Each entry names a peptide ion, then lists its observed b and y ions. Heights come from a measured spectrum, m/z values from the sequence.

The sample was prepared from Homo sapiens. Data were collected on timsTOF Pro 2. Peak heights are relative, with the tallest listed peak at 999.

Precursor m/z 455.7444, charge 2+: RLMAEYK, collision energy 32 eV
mz 270.192 abund 999 "b_2" | mz 401.233 abund 459 "b_3" | mz 472.270 abund 354 "b_4" | mz 510.256 abund 302 "y_4" | mz 601.313 abund 500 "b_5" |
mz 754.380 abund 320 "y_6" | mz 764.376 abund 81 "b_6"

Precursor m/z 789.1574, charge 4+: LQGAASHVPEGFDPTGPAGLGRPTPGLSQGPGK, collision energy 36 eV
mz 299.171 abund 866 "b_3" | mz 301.187 abund 219 "y_3" | mz 333.172 abund 704 "b_7 2+" | mz 528.278 abund 257 "b_6" | mz 573.299 abund 380 "y_6" |
mz 626.344 abund 647 "y_13 2+" | mz 655.312 abund 695 "b_13 2+" | mz 665.337 abund 999 "b_7" | mz 764.405 abund 609 "b_8" | mz 795.442 abund 885 "y_17 2+" |
mz 874.476 abund 989 "y_19 2+" | mz 923.003 abund 932 "y_20 2+" | mz 980.516 abund 295 "y_21 2+" | mz 1195.609 abund 504 "y_25 2+" | mz 1309.617 abund 400 "b_13"

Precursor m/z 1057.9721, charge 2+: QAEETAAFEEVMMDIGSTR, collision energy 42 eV
mz 458.188 abund 666 "b_4" | mz 559.236 abund 999 "b_5" | mz 630.273 abund 416 "b_6" | mz 648.331 abund 583 "y_6" | mz 701.310 abund 761 "b_7" |
mz 779.372 abund 559 "y_7" | mz 1205.532 abund 143 "b_11"

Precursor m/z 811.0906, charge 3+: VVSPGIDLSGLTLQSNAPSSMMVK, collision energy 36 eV
mz 199.144 abund 719 "b_2" | mz 286.176 abund 288 "b_3" | mz 377.222 abund 491 "y_3" | mz 383.229 abund 525 "b_4" | mz 390.193 abund 821 "y_7 2+" |
mz 508.262 abund 330 "y_4" | mz 553.334 abund 999 "b_6" | mz 590.278 abund 262 "y_11 2+" | mz 595.294 abund 381 "y_5" | mz 646.820 abund 677 "y_12 2+" |
mz 668.361 abund 483 "b_7" | mz 682.326 abund 398 "y_6" | mz 779.379 abund 923 "y_7" | mz 781.445 abund 372 "b_8" | mz 782.397 abund 237 "y_15 2+" |
mz 850.416 abund 237 "y_8" | mz 868.477 abund 212 "b_9" | mz 925.499 abund 390 "b_10" | mz 964.459 abund 643 "y_9" | mz 1038.583 abund 550 "b_11" |
mz 1051.491 abund 432 "y_10" | mz 1073.548 abund 626 "y_21 2+" | mz 1117.064 abund 474 "y_22 2+" | mz 1139.631 abund 364 "b_12" | mz 1166.598 abund 584 "y_23 2+" |
mz 1179.550 abund 169 "y_11" | mz 1252.715 abund 347 "b_13" | mz 1292.634 abund 508 "y_12" | mz 1393.681 abund 339 "y_13"

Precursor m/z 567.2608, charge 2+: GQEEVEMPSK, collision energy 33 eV
mz 234.145 abund 424 "y_2" | mz 315.130 abund 630 "b_3" | mz 331.198 abund 999 "y_3" | mz 462.238 abund 472 "y_4" | mz 591.281 abund 554 "y_5" |
mz 690.349 abund 315 "y_6" | mz 803.324 abund 150 "b_7" | mz 819.392 abund 329 "y_7" | mz 948.434 abund 404 "y_8"

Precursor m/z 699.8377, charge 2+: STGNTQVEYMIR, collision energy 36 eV
mz 288.203 abund 999 "y_2" | mz 461.199 abund 196 "b_5" | mz 582.307 abund 480 "y_4" | mz 711.349 abund 215 "y_5" | mz 810.418 abund 382 "y_6" |
mz 938.476 abund 353 "y_7" | mz 1039.524 abund 539 "y_8" | mz 1210.589 abund 206 "y_10"

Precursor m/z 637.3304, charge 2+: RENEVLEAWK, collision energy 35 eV
mz 333.192 abund 482 "y_2" | mz 404.229 abund 482 "y_3" | mz 529.237 abund 537 "b_4" | mz 628.305 abund 999 "b_5" | mz 646.356 abund 489 "y_5" |
mz 741.389 abund 353 "b_6" | mz 745.424 abund 537 "y_6" | mz 870.432 abund 231 "b_7" | mz 941.469 abund 204 "b_8" | mz 1117.552 abund 129 "y_9" |
mz 1127.548 abund 61 "b_9"

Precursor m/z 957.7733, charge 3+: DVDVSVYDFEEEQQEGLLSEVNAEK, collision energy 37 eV
mz 215.103 abund 999 "b_2" | mz 330.130 abund 583 "b_3" | mz 429.198 abund 451 "b_4" | mz 445.235 abund 734 "y_8 2+" | mz 560.304 abund 787 "y_5" |
mz 689.346 abund 469 "y_6" | mz 722.868 abund 734 "y_13 2+" | mz 776.378 abund 628 "y_7" | mz 778.362 abund 469 "b_7" | mz 889.463 abund 530 "y_8" |
mz 1040.457 abund 504 "b_9" | mz 1047.479 abund 681 "y_18 2+" | mz 1059.568 abund 513 "y_10" | mz 1129.011 abund 769 "y_19 2+" | mz 1169.500 abund 433 "b_10" |
mz 1298.542 abund 159 "b_11" | mz 1427.585 abund 212 "b_12"

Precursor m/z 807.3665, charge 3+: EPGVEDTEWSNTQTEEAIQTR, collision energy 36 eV
mz 404.225 abund 661 "y_3" | mz 517.309 abund 838 "y_4" | mz 588.346 abund 628 "y_5" | mz 717.389 abund 999 "y_6" | mz 846.432 abund 290 "y_7" |
mz 857.352 abund 596 "b_8" | mz 947.479 abund 709 "y_8" | mz 1043.432 abund 661 "b_9" | mz 1075.538 abund 918 "y_9" | mz 1176.585 abund 145 "y_10" |
mz 1574.661 abund 467 "b_14"

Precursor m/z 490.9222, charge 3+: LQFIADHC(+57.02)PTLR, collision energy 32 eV
mz 288.203 abund 166 "y_2" | mz 389.218 abund 73 "b_3" | mz 392.200 abund 316 "y_6 2+" | mz 449.714 abund 298 "y_7 2+" | mz 485.232 abund 378 "y_8 2+" |
mz 486.303 abund 330 "y_4" | mz 541.758 abund 357 "b_9 2+" | mz 541.774 abund 128 "y_9 2+" | mz 615.308 abund 198 "y_10 2+" | mz 646.334 abund 999 "y_5" |
mz 783.393 abund 278 "y_6" | mz 898.420 abund 132 "y_7" | mz 969.457 abund 440 "y_8" | mz 1082.509 abund 101 "b_9" | mz 1082.541 abund 139 "y_9" |
mz 1229.609 abund 35 "y_10"